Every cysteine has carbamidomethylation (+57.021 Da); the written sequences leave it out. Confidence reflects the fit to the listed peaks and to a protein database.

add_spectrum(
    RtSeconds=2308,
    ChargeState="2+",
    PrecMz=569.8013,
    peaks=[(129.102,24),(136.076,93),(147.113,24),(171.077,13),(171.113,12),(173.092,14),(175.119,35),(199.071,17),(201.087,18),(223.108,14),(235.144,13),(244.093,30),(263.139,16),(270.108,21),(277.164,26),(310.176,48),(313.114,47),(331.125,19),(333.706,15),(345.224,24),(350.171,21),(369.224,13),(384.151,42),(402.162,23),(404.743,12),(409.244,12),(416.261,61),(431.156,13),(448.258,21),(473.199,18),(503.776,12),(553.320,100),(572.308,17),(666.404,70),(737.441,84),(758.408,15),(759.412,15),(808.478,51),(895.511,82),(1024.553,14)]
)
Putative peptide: [Carbamyl]-AESAALHAGLR
Probability correct: 99%
Could also be: none
Modifications: carbamylation on the N-terminus | Chemical formula: C47H79N17O16 | Theoretical neutral mass: 1137.5891 Da | Intensity explained: 67% | Cleavages seen: 9 of 10 | Protein: Transforming acidic coiled-coil-containing protein 1 (TACC1, O75410) | Position in protein: 757-767 | Observed mass: 1137.588 Da | Order taken from the database: G9-L10
Fragment annotation:
  175.119 y1
  345.224 y3
  416.261 y4
  553.320 y5
  277.164 y5^2+
  666.404 y6
  333.706 y6^2+
  737.441 y7
  369.224 y7^2+
  808.478 y8
  404.743 y8^2+
  895.511 y9
  448.258 y9^2+
  1024.553 y10
  244.093 b2
  331.125 b3
  402.162 b4
  473.199 b5
  503.776 y10-18^2+
  313.114 b3-18
  384.151 b4-18
  171.113 internal GL

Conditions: Derived from Homo sapiens. Sample details: clinical group: histologically normal; time: adult; material: CD4+ T cells; extract: basic reversed-phase peptide fractionation; method: basic reversed-phase fractionation, LTQ Orbitrap Elite; fraction: 15. Digestion of the proteins employed trypsin. Peptides were fragmented with HCD.